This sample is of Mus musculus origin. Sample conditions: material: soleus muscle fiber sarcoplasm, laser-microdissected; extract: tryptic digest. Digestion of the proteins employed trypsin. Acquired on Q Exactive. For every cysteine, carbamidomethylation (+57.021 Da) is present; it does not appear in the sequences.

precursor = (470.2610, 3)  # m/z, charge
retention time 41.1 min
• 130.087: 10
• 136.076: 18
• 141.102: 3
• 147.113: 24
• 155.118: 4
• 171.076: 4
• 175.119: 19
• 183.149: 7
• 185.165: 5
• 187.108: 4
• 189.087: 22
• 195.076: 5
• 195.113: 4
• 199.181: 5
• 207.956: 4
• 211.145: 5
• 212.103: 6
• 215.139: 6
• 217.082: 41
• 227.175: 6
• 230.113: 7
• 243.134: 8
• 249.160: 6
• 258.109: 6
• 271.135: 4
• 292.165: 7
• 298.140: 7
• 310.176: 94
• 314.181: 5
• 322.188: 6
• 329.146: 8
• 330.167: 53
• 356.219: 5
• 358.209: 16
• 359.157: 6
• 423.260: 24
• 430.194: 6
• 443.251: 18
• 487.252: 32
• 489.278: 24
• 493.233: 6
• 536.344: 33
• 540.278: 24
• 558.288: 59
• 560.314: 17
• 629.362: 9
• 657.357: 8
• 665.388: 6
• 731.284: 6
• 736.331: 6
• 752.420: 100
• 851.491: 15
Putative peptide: KTQEAVSELIYK, probability 99%
Modifications: none; Chemical formula: C63H105N15O21; Cleavages seen: 9 of 11; Protein match: Nebulin (Neb, A0A571BF58); Species: Mus musculus; Order taken from the database: K1-Q3
What each peak is:
130.09  y1-NH3
136.08  imm(Y)
147.11  y1
187.11  int VS
189.09  int SE-CO
199.18  int LI-CO
212.10  int TQ-H2O
215.14  int EL-CO
217.08  int SE
227.18  int LI
230.11  int TQ
243.13  int EL
258.11  int QE
271.14  b5-NH3++
292.17  y2-H2O
310.18  y2
329.15  int QEA
330.17  int SEL
356.22  int ELI
358.21  b3
359.16  int TQE
423.26  y3
430.19  int TQEA
443.25  int SELI
487.25  b4
536.34  y4
540.28  b5-H2O
558.29  b5
629.36  a6
657.36  b6
665.39  y5
752.42  y6
851.49  y7